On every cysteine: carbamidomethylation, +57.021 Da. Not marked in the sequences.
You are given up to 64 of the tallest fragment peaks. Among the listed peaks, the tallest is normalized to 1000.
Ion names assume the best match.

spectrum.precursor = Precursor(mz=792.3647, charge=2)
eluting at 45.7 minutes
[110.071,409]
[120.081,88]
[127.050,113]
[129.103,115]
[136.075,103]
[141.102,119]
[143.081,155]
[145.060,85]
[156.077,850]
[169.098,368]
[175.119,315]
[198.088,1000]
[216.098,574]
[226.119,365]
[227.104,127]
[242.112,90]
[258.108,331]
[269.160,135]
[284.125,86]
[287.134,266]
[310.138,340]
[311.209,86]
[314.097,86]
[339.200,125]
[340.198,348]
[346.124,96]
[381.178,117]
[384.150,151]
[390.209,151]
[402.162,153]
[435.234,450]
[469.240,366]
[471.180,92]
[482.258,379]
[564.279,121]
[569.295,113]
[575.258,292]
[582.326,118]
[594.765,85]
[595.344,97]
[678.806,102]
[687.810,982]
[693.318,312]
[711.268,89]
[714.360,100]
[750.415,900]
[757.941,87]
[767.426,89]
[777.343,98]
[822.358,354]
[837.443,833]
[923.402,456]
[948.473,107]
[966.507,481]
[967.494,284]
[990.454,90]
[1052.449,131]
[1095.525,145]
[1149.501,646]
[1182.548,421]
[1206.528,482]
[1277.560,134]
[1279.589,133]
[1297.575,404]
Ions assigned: 156.08 (y1) | 269.16 (y2) | 340.20 (y3) | 469.24 (y4) | 582.33 (y5) | 750.42 (y7) | 837.44 (y8) | 1095.53 (y10) | 1182.55 (y11) | 1297.58 (y12) | 145.06 (b2) | 216.10 (b3) | 287.13 (b4) | 402.16 (b5) | 948.47 (y9-H2O) | 1279.59 (y12-H2O) | 127.05 (b2-H2O) | 198.09 (b3-H2O) | 384.15 (b5-H2O) | 471.18 (b6-H2O) | 141.10 (internal PA-CO) | 143.08 (internal AA) | 169.10 (internal PA) | 258.11 (internal AAD) | 346.12 (internal SEE) | 482.26 (internal PAIEA) | 595.34 (internal PAIEAI) | 110.07 (imm(H))
Candidates:
  GSAADSEESPAIEAIH - very strong
PTMs: none
Formula: C65H102N18O28
Calculated mass: 1582.7111 Da
Explained intensity: 53%
Organism: Homo sapiens

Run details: Material from Homo sapiens was analysed. Sample conditions: method: Q Exactive, LC-MS/MS. MS2 fragmentation method: HCD.